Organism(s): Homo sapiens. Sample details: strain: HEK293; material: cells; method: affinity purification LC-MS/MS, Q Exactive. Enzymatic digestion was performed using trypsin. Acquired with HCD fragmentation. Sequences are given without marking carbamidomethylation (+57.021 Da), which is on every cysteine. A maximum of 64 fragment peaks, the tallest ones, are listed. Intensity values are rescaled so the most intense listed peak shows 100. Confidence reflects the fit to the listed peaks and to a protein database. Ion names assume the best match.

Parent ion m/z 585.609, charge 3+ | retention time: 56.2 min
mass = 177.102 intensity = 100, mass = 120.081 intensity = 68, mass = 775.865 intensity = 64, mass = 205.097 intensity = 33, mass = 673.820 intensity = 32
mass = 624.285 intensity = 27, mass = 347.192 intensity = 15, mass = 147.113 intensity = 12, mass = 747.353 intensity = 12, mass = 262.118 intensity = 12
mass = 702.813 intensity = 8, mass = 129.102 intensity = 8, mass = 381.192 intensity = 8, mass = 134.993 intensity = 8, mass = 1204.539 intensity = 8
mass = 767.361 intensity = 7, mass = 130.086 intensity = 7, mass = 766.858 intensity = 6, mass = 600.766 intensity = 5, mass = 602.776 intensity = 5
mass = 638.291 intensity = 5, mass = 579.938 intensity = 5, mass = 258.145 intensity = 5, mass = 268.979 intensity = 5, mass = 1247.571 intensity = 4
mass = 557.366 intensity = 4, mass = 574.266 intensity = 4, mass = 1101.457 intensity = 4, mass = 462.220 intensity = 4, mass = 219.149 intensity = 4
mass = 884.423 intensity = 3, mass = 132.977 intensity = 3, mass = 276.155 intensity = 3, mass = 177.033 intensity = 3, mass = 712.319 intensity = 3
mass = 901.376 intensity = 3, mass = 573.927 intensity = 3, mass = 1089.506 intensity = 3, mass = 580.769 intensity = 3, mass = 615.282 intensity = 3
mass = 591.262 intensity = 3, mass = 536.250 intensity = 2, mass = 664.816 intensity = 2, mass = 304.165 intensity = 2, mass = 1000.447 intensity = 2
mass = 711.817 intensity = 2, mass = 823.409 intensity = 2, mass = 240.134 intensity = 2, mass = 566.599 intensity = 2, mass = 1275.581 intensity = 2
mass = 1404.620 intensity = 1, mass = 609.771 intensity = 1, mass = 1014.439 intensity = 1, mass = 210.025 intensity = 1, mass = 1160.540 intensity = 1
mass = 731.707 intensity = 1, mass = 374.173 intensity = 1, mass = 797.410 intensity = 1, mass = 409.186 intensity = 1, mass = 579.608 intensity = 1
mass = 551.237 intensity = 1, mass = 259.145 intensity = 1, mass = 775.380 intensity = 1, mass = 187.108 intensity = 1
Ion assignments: 147.11 y1, 276.16 y2, 347.19 y3, 462.22 y4, 591.26 y5, 884.42 y7, 1160.54 y9, 580.77 y9 2+, 1247.57 y10, 624.29 y10 2+, 673.82 y11 2+, 747.35 y12 2+, 775.87 y13 2+, 566.60 y14 3+, 205.10 b2, 262.12 b3, 409.19 b4, 129.10 y1-H2O, 130.09 y1-NH3, 258.15 y2-H2O, 615.28 y10-H2O 2+, 664.82 y11-H2O 2+, 766.86 y13-H2O 2+, 574.27 b10-NH3 2+, 1275.58 b11-H2O, 177.10 a2, 381.19 a4, 579.61 prec-H2O 3+, 579.94 prec-NH3 3+, 187.11 internal VS, 304.17 internal GFV, 120.08 immonium F, 767.36 y13-H2O 2+ isotope
Best match: GFGFVSFERHEDAQ[+0.9840]K - firm, 99%
Elemental formula: C79H111N21O25
Monoisotopic mass: 1753.8060 Da
Explained intensity: 83%
Bond coverage: 12 of 14
Neutral mass: 1753.805 Da